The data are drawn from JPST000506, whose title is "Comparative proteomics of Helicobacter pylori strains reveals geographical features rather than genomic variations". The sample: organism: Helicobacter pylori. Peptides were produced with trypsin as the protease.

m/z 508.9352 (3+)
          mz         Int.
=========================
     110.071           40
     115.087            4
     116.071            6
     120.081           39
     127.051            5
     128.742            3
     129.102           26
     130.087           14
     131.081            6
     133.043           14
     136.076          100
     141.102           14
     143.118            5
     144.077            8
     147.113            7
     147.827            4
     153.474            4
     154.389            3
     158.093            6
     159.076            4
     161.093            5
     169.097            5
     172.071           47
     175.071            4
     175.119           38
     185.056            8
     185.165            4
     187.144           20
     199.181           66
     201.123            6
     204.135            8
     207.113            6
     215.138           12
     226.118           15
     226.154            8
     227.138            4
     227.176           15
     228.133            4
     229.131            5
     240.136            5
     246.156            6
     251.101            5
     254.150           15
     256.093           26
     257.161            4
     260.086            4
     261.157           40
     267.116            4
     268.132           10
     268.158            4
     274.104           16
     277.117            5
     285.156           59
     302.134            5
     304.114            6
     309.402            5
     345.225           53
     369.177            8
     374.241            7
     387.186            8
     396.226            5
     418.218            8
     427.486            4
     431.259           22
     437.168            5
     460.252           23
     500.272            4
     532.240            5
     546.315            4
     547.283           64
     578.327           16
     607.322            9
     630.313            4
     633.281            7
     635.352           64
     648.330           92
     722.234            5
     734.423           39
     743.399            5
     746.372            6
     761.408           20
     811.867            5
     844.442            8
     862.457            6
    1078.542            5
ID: IIDSAYTLTSDVAR (65%); IIDSAYTITSDVAR (35%)
I/L variants: identical fragment masses.
Matched peaks for the first candidate:
m/z 175.119: y1
m/z 246.156: y2
m/z 345.225: y3
m/z 460.252: y4
m/z 547.283: y5
m/z 648.330: y6
m/z 761.408: y7
m/z 862.457: y8
m/z 227.176: b2
m/z 500.272: b5
m/z 158.093: y1-17
m/z 229.131: y2-17
m/z 630.313: y6-18
m/z 743.399: y7-18
m/z 844.442: y8-18
m/z 1078.542: y10-18
m/z 746.372: b7-18
m/z 199.181: a2
m/z 256.093: int(DSA-18)
m/z 274.104: int(DSA)
m/z 302.134: int(SDV)
m/z 304.114: int(TSD)
m/z 387.186: int(IDSA)
m/z 437.168: int(DSAY)
m/z 136.076: imm(Y)